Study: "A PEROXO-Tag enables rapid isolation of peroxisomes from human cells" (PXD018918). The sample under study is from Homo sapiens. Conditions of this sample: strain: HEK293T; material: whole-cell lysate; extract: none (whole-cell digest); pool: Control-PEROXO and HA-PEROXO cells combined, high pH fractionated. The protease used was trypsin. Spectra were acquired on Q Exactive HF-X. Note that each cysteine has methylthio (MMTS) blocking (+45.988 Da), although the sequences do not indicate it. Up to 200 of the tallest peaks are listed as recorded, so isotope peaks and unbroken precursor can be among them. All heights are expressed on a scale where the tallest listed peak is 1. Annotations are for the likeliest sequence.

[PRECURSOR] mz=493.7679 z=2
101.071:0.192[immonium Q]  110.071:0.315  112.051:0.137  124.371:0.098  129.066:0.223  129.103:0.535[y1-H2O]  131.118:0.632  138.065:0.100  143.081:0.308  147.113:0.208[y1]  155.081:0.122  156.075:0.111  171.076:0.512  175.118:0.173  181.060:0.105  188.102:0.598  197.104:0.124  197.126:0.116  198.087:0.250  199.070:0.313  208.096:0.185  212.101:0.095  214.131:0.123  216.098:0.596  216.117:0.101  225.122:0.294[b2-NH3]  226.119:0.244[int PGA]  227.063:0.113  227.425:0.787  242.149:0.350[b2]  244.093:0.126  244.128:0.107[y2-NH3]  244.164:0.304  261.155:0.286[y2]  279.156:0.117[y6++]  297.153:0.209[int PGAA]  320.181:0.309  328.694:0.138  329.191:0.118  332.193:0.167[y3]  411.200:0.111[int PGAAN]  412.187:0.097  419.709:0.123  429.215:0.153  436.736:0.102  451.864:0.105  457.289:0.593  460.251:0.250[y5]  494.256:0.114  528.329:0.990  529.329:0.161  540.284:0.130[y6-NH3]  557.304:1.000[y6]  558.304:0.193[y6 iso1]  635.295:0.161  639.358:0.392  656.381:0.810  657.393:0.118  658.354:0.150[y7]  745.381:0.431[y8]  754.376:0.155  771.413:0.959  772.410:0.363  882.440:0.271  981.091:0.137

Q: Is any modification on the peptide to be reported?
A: No, none.

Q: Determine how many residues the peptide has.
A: It has 10 residues.

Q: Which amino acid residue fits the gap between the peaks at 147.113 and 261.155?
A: The two peaks differ by 114.042; this matches asparagine (N), residue mass 114.043.

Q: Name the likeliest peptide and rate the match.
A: LQSTPGAANK (prob. 99%)

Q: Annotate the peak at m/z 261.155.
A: m/z 261.155 is assigned as y2, that is, the last 2 residues (NK), charge 1+.